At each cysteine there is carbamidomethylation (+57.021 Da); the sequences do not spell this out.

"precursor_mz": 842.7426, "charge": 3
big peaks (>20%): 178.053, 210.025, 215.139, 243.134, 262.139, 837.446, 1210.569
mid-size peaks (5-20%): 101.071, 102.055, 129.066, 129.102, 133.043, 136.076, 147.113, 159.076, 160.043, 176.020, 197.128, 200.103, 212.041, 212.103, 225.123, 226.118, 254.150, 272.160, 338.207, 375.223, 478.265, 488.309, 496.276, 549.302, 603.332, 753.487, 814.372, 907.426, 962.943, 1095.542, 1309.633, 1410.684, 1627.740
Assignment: EILGTAQSVGCTVDGSNPHDIIDK 0.99
Mods: only the fixed ones
Calculated mass: 2525.2068 Da
Precursor error: -0.3 ppm
Intensity explained: 74%
Cleavages seen: 13 of 23
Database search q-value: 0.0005
Observed mass: 2525.206 Da
Matched peaks: 101.071 (immonium Q), 102.055 (a1), 129.102 (y1-H2O), 133.043 (immonium C(cam)), 147.113 (y1), 159.076 (internal GT), 200.103 (internal AQ), 212.103 (internal NP), 215.139 (a2), 225.123 (b2-H2O), 243.134 (b2), 254.150 (internal LGT-H2O), 262.139 (y2), 272.160 (internal LGT), 338.207 (b3-H2O), 375.223 (y3), 488.309 (y4), 496.276 (b5-H2O), 603.332 (y5), 814.372 (y15²⁺), 837.446 (y7), 907.426 (y17²⁺), 962.943 (y18-NH3²⁺), 1095.542 (y10), 1210.569 (y11), 1309.633 (y12), 1410.684 (y13), 1627.740 (y15)

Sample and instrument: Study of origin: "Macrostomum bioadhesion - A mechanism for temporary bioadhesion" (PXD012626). Sampled organism(s): Macrostomum lignano. The sample: strain: DV1; material: adhesive footprints. The digesting enzyme was trypsin. For these measurements the instrument was Q Exactive and fragmentation was done by HCD.